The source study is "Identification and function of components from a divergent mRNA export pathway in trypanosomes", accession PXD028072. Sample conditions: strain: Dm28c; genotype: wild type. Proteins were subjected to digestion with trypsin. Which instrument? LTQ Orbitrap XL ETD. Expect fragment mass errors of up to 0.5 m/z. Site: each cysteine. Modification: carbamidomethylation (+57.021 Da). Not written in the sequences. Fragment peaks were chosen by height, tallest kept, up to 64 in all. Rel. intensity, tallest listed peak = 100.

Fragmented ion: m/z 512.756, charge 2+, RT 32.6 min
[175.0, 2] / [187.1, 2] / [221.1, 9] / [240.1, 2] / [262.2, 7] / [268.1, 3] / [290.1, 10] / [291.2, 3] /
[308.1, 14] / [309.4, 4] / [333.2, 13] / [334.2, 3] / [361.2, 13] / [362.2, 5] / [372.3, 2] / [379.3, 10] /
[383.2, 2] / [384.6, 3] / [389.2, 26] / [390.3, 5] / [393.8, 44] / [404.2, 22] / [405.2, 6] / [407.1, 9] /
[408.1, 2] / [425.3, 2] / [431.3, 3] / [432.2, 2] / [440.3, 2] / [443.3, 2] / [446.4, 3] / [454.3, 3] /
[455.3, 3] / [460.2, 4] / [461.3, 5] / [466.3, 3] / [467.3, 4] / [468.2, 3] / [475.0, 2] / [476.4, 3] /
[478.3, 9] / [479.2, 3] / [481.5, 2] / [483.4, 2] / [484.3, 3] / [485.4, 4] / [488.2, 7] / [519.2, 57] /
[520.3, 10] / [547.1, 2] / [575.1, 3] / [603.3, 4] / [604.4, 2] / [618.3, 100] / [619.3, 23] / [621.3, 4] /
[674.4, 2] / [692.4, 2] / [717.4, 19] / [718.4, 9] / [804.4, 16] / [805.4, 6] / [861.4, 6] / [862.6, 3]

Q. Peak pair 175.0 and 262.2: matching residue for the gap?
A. The peaks are 87.2 apart, matching serine (S) with residue mass 87.0.

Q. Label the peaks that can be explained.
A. y1 (175.0), b2 (221.1), y2 (262.2), b3-H2O (290.1), b3 (308.1), y3 (333.2), a4 (379.3), b4-H2O (389.2), b4-H2O isotope (390.3), y8-H2O^2 (393.8), y4 (404.2), y4 isotope (405.2), b4 (407.1), b4 isotope (408.1), a5 (478.3), b5-H2O (488.2), y5 (519.2), y5 isotope (520.3), b6-H2O (603.3), y6 (618.3), y6 isotope (619.3), b6 (621.3), b7 (692.4), y7 (717.4), y7 isotope (718.4), y8 (804.4), y8 isotope (805.4), y9 (861.4), y9 isotope (862.6)

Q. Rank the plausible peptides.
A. YGSVVDAASR - 99%